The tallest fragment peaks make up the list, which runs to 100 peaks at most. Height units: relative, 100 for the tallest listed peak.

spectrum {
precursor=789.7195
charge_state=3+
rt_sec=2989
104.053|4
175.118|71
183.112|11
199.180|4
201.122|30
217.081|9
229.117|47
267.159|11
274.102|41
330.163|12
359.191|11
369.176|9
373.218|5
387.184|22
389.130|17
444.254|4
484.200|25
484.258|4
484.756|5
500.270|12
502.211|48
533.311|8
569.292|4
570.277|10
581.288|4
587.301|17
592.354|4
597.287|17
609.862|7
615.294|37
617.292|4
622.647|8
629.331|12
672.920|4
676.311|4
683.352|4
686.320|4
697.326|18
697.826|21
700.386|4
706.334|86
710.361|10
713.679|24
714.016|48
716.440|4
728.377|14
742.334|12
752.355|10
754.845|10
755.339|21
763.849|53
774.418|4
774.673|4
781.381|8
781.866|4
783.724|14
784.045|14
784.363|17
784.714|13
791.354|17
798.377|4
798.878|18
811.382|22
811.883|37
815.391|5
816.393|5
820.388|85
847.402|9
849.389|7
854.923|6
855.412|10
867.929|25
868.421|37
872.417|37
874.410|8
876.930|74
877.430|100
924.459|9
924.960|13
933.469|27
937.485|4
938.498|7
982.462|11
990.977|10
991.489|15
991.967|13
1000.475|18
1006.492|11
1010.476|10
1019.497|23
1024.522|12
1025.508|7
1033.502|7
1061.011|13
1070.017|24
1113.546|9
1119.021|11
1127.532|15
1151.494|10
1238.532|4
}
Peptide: LDTGDIIIDGGNSEYRDTTRR (high, 99%)
Mods: none
Elemental formula: C97H159N31O38
Theoretical neutral mass: 2366.1462 Da
Intensity explained: 74%
Cleavages seen: 12 of 20
From protein: 6-phosphogluconate dehydrogenase, decarboxylating (PGD, P52209)
Position in protein: 92-112
Species: Homo sapiens
Measured neutral mass: 2366.137 Da
Order not shown by the fragments: G10-E14, Y15-D17, T18-R20
Fragment annotation:
y1	175.118
a2	201.122
internal DT	217.081
b2	229.117
y4²⁺	267.159
internal DTG	274.102
b3	330.163
a4	359.191
b4-H2O	369.176
b4	387.184
internal DTGD	389.130
b5-H2O	484.200
y7²⁺	484.258
b5	502.211
y4	533.311
a6	587.301
b6-H2O	597.287
b6	615.294
y12-H2O²⁺	697.326
y12-NH3²⁺	697.826
a7	700.386
y12²⁺	706.334
b7-H2O	710.361
y19³⁺	713.679
y19³⁺ iso1	714.016
b7	728.377
y13-H2O²⁺	754.845
y13-NH3²⁺	755.339
y13²⁺	763.849
precursor-NH3³⁺	784.045
y14-H2O²⁺	811.382
y14-NH3²⁺	811.883
y14²⁺	820.388
y15-H2O²⁺	867.929
y15-NH3²⁺	868.421
y15²⁺	876.930
y15²⁺ iso1	877.430
y16-H2O²⁺	924.459
y16-NH3²⁺	924.960
y16²⁺	933.469
y17-NH3²⁺	982.462
y17²⁺	990.977
y18²⁺	1019.497
y19-H2O²⁺	1061.011
y19²⁺	1070.017
y20-NH3²⁺	1119.021
y20²⁺	1127.532

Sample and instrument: The biological material was derived from Homo sapiens. Experimental condition: extract: whole proteome; method: triplex SILAC (light/medium/heavy), basic reversed-phase fractionation, Q Exactive; silac mix: light lenalidomide 1 uM, medium lenalidomide 10 uM, heavy DMSO; fraction: 19. Dissociation method: HCD.